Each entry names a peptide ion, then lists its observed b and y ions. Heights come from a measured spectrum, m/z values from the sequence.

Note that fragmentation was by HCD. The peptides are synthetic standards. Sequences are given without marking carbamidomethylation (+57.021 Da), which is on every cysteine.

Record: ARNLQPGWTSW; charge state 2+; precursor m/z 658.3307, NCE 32
205.0972 ... 33 "y1"
228.1455 ... 2 "b2"
292.1292 ... 28 "y2"
292.1692 ... 1 "b5++"
340.6956 ... 1 "b6++"
342.1884 ... 1 "b3"
369.2063 ... 2 "b7++"
393.1768 ... 4 "y3"
455.2725 ... 8 "b4"
462.2459 ... 5 "b8++"
512.7698 ... 1 "b9++"
579.2562 ... 1 "y4"
583.3311 ... 100 "b5"
680.3839 ... 1 "b6"
733.3304 ... 30 "y6"
737.4053 ... 16 "b7"
923.4846 ... 24 "b8"
1024.5323 ... 19 "b9"
1111.5643 ... 14 "b10"

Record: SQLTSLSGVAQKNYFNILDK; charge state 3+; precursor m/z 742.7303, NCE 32
147.1128 ... 8 "y1"
216.0979 ... 100 "b2"
262.1397 ... 16 "y2"
329.1819 ... 13 "b3"
375.2238 ... 18 "y3"
430.2296 ... 3 "b4"
488.3079 ... 5 "y4"
577.8138 ... 2 "y9++"
602.3508 ... 6 "y5"
641.8431 ... 1 "y10++"
677.3617 ... 5 "y11++"
717.3777 ... 1 "b7"
726.8959 ... 2 "y12++"
739.3859 ... 1 "b14++"
749.4192 ... 6 "y6"
755.4066 ... 7 "y13++"
798.9227 ... 15 "y14++"
855.4647 ... 9 "y15++"
873.4677 ... 1 "b9"
898.9807 ... 17 "y16++"
912.4825 ... 5 "y7"
926.4836 ... 1 "b17++"
949.5045 ... 27 "y17++"
1006.0466 ... 25 "y18++"
1026.5255 ... 9 "y8"
1154.6205 ... 7 "y9"
1282.6790 ... 4 "y10"
1353.7162 ... 8 "y11"
1452.7845 ... 1 "y12"
1509.8060 ... 2 "y13"
1596.8380 ... 3 "y14"
1709.9221 ... 1 "y15"
1796.9541 ... 1 "y16"

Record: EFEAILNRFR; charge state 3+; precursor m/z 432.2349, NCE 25
175.1190 ... 2 "y1"
239.6479 ... 1 "y3++"
277.1183 ... 2 "b2"
296.6693 ... 8 "y4++"
322.1874 ... 1 "y2"
353.2114 ... 57 "y5++"
406.1609 ... 1 "b3"
409.7534 ... 46 "y6++"
445.2720 ... 100 "y7++"
478.2885 ... 1 "y3"
509.7932 ... 99 "y8++"
583.3275 ... 7 "y9++"
592.3314 ... 1 "y4"
705.4155 ... 1 "y5"

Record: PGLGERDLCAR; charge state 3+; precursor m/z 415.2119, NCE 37
155.0815 ... 23 "b2"
175.1190 ... 62 "y1"
246.1561 ... 9 "y2"
395.7031 ... 13 "y6++"
406.1867 ... 14 "y3"
488.7351 ... 20 "y8++"
519.2708 ... 35 "y4"
545.2771 ... 18 "y9++"
573.7878 ... 100 "y10++"
634.2977 ... 22 "y5"

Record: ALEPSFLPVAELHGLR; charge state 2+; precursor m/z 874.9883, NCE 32
175.1190 ... 2 "y1"
185.1284 ... 14 "b2"
288.2030 ... 1 "y2"
345.2245 ... 3 "y3"
411.2238 ... 1 "b4"
447.7614 ... 1 "y8++"
482.2834 ... 4 "y4"
496.2878 ... 8 "y9++"
552.8298 ... 2 "y10++"
595.3674 ... 5 "y5"
626.3641 ... 1 "y11++"
645.3243 ... 3 "b6"
669.8801 ... 1 "y12++"
718.4064 ... 7 "y13++"
724.4100 ... 4 "y6"
758.4083 ... 2 "b7"
782.9277 ... 1 "y14++"
795.4471 ... 7 "y7"
855.4611 ... 1 "b8"
894.5156 ... 3 "y8"
954.5295 ... 1 "b9"
991.5684 ... 100 "y9"
1104.6523 ... 14 "y10"
1251.7208 ... 5 "y11"
1338.7528 ... 5 "y12"
1435.8057 ... 17 "y13"
1564.8481 ... 1 "y14"

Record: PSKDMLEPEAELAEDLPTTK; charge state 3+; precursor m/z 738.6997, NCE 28
147.1128 ... 6 "y1"
157.0972 ... 3 "b3++"
185.0921 ... 4 "b2"
248.1605 ... 8 "y2"
313.1870 ... 9 "b3"
349.2082 ... 5 "y3"
401.1942 ... 5 "b7++"
446.2609 ... 64 "y4"
449.7206 ... 9 "b8++"
494.2715 ... 7 "y9++"
514.2419 ... 19 "b9++"
549.7604 ... 23 "b10++"
559.2545 ... 6 "b5"
559.3450 ... 25 "y5"
614.2817 ... 45 "b11++"
670.8237 ... 21 "b12++"
672.3385 ... 19 "b6"
674.3719 ... 30 "y6"
707.3590 ... 53 "y13++"
801.3811 ... 70 "b7"
803.4146 ... 64 "y7"
828.3771 ... 11 "b15++"
874.4517 ... 100 "y8"
898.4339 ... 7 "b8"
987.5357 ... 35 "y9"
1027.4764 ... 6 "b9"
1098.5135 ... 10 "b10"
1116.5782 ... 19 "y10"
1187.6154 ... 15 "y11"
1227.5562 ... 17 "b11"
1413.7108 ... 3 "y13"

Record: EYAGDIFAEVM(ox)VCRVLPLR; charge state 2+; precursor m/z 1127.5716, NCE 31
175.1190 ... 48 "y1"
293.1132 ... 5 "b2"
364.1503 ... 3 "b3"
385.2558 ... 45 "y3"
498.3398 ... 17 "y4"
536.1987 ... 17 "b5"
597.4083 ... 6 "y5"
629.8597 ... 20 "y10++"
649.2828 ... 12 "b6"
796.3512 ... 3 "b7"
803.4338 ... 6 "y13++"
859.9758 ... 100 "y14++"
867.3883 ... 10 "b8"
981.5186 ... 4 "y17++"
996.4309 ... 6 "b9"
1063.0503 ... 20 "y18++"

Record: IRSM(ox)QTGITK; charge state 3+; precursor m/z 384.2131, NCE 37
135.5999 ... 1 "b2++"
147.1128 ... 57 "y1"
179.1159 ... 6 "b3++"
248.1605 ... 100 "y2"
252.6336 ... 2 "b4++"
270.1924 ... 34 "b2"
357.2245 ... 48 "b3"
361.2445 ... 6 "y3"
418.2660 ... 41 "y4"
504.2599 ... 28 "b4"
519.3137 ... 14 "y5"

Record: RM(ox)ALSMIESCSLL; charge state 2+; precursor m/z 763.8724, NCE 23
132.1019 ... 7 "y1"
245.1860 ... 40 "y2"
304.1438 ... 4 "b2"
332.2180 ... 13 "y3"
375.1809 ... 4 "b3"
410.2144 ... 21 "b7++"
474.7357 ... 99 "b8++"
488.2650 ... 31 "b4"
492.2487 ... 14 "y4"
518.2517 ... 84 "b9++"
575.2970 ... 9 "b5"
579.2807 ... 14 "y5"
598.2670 ... 9 "b10++"
641.7831 ... 25 "b11++"
698.3251 ... 8 "b12++"
706.3375 ... 48 "b6"
708.3232 ... 22 "y6"
819.4216 ... 100 "b7"
821.4073 ... 24 "y7"
948.4641 ... 92 "b8"
1035.4962 ... 36 "b9"
1039.4799 ... 3 "y9"
1152.5640 ... 4 "y10"
1195.5269 ... 27 "b10"
1282.5588 ... 48 "b11"
1395.6429 ... 7 "b12"

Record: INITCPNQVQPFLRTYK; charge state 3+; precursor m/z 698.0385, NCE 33
147.1128 ... 11 "y1"
228.1343 ... 100 "b2"
284.1661 ... 2 "y4++"
310.1761 ... 5 "y2"
341.2183 ... 11 "b3"
411.2238 ... 6 "y3"
442.2660 ... 4 "b4"
462.7687 ... 4 "y7++"
567.3250 ... 10 "y4"
602.2966 ... 2 "b5"
640.3615 ... 2 "y10++"
697.3830 ... 5 "y11++"
745.9094 ... 63 "y12++"
813.3923 ... 2 "b7"
825.9247 ... 23 "y13++"
827.4774 ... 5 "y6"
876.4485 ... 27 "y14++"
924.5302 ... 76 "y7"
932.9905 ... 13 "y15++"
941.4509 ... 2 "b8"
990.0120 ... 9 "y16++"
1052.5887 ... 31 "y8"
1151.6571 ... 15 "y9"
1279.7157 ... 5 "y10"
1393.7587 ... 3 "y11"
1490.8114 ... 15 "y12"
1650.8420 ... 2 "y13"